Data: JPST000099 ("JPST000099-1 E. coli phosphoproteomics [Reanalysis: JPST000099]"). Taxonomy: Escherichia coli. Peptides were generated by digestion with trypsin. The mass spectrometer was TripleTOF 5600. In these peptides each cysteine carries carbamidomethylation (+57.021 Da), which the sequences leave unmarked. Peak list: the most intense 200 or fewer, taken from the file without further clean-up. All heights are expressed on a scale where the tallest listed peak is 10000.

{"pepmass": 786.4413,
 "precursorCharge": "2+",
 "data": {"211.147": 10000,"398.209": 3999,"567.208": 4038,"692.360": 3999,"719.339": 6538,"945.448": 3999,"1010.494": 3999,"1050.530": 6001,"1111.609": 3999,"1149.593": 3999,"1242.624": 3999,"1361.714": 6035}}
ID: LPIVVYTPDNVDVK
Reliability: 0.60
Neutral mass: 1570.868 Da
Fragment ions:
211.147: b2
1050.530: y9
1149.593: y10
1361.714: y12